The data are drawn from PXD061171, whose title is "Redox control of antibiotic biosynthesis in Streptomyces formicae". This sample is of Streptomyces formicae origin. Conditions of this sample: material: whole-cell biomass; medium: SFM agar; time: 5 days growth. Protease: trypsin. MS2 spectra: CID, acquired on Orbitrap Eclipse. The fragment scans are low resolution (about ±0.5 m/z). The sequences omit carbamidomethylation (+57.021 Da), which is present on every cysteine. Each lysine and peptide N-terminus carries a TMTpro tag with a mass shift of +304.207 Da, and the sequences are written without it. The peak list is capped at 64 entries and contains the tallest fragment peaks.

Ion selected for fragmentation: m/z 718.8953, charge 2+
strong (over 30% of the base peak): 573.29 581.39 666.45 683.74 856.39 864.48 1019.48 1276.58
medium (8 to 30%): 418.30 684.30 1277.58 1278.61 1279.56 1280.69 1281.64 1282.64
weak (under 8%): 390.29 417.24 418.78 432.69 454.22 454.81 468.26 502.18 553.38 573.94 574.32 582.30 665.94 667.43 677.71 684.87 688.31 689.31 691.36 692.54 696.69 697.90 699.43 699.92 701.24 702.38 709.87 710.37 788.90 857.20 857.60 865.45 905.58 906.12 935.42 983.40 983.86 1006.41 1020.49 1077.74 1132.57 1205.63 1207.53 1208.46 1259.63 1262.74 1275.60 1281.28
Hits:
  LYPADAAAQGR (confidence 99%)
Monoisotopic mass: 1435.7744 Da; Mass error: +1.1 ppm; Share of listed intensity explained: 41%; Cleavages seen: 8 of 10; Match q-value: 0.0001; From protein: Malonyl CoA-acyl carrier protein transacylase (KY5_7334, A0A291QLB3); Species: Streptomyces formicae; Precursor neutral mass: 1435.776 Da; Residues whose order the peaks leave open: P3-A4, A8-Q9
Fragment assignments: 573.29 [y6+], 688.31 [y7+ +D], 856.39 [y9+ +PA], 1019.48 [y10+ +Y], 418.30 [b1+ +L], 581.39 [b2+ +Y], 864.48 [b5+ +PAD], 935.42 [b6+ +A], 1006.41 [b7+ +A], 1205.63 [b9+ +AQ], 1262.74 [b10+ +G], 390.29 [a1+], 553.38 [a2+], 709.87 [precursor-H2O++], 582.30 [b2+ 13C], 857.20 [y9+ 13C], 865.45 [b5+ 13C], 1020.49 [y10+ 13C]